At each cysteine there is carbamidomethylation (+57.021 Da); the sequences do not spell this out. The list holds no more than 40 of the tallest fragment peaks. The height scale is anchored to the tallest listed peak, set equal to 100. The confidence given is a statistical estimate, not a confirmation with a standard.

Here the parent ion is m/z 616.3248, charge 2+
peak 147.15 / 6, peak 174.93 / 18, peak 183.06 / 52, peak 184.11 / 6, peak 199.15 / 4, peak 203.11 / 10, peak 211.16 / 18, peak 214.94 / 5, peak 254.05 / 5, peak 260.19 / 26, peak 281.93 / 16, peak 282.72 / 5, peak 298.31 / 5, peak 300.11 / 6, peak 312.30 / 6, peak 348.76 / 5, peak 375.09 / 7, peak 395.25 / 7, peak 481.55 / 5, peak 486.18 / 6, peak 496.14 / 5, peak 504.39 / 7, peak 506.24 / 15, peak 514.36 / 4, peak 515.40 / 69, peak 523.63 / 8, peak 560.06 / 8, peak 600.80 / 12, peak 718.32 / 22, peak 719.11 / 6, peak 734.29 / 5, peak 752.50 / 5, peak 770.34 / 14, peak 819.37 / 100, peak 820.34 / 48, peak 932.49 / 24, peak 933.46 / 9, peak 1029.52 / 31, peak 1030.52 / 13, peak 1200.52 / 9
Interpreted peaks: y1 +K = 147.15 | y2 +L = 260.19 | y3 +D = 375.09 | y4 +E = 504.39 | y6 +TI = 718.32 | y7 +T = 819.37 | y8 +I = 932.49 | y9 +P = 1029.52 | y9(2+) = 515.40 | b2 +DS = 203.11 | b3 +P = 300.11 | b5 +IT = 514.36 | y9-H2O(2+) = 506.24 | b3-H2O = 281.93 | b4-H2O = 395.25 | b5-H2O = 496.14 | a2 = 174.93 | y7 iso1 = 820.34 | y8 iso1 = 933.46 | y9 iso1 = 1030.52
Plausible peptides:
1. DSPITTIEDLK, very strong, 99%
Modifications: none | Theoretical neutral mass: 1230.6343 Da | Precursor mass error: +0.6 ppm | Bond coverage: 8 of 10 | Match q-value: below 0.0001 | Protein's organism: Filifactor alocis | Neutral mass: 1230.635 Da

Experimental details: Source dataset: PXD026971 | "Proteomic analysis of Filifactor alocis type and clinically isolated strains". Biological source: Filifactor alocis. Sample conditions: material: cells; medium: fastidious anaerobe agar; time: 3 days; extract: tryptic digest (PreOmics iST). Peptides were produced with trypsin as the protease. Recorded with HCD fragmentation (instrument: Orbitrap Fusion). Low-resolution MS/MS; allow 0.5 m/z on fragment masses.